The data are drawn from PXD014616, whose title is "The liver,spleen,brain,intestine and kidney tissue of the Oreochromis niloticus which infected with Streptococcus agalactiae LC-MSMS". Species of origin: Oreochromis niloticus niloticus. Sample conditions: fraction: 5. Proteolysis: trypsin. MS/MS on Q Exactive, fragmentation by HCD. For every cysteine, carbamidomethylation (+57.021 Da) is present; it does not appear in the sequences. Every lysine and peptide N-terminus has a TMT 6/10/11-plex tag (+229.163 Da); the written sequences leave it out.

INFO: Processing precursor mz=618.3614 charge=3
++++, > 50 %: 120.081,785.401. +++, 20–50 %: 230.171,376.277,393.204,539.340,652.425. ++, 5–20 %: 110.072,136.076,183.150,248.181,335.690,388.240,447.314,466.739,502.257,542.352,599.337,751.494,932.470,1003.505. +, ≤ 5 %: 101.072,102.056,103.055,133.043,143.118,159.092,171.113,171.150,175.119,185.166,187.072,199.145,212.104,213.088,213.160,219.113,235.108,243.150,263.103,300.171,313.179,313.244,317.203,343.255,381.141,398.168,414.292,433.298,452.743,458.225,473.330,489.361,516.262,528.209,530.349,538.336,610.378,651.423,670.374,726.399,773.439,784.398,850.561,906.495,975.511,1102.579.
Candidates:
1. SAPNADFAVVLYK | 0.99
Elemental formula: C81[13C]8H139N17[15N]2O23
Calculated mass: 1852.0500 Da
Mass error: +6.7 ppm
Cleavages seen: 11 of 12
Protein match: Alpha-1-antitrypsin homolog (LOC100706723, I3IY14)
Location: 42-54
Organism: Oreochromis niloticus
Termini: one end was not made by the enzyme
Labelled peaks:
120.081 immonium F
136.076 immonium Y
143.118 AV-CO internal
171.113 AV internal
171.150 VV-CO internal
185.166 VL-CO internal
187.072 AD internal
199.145 VV internal
212.104 PN internal
213.160 VL internal
219.113 FA internal
230.171 cleaved tag
235.108 DF-CO internal
263.103 DF internal
317.203 b1
376.277 y1
388.240 b2
398.168 PNAD internal
539.340 y2
599.337 b4
652.425 y3
670.374 b5
751.494 y4
785.401 b6
850.561 y5
932.470 b7
975.511 a8
1003.505 b8
1102.579 b9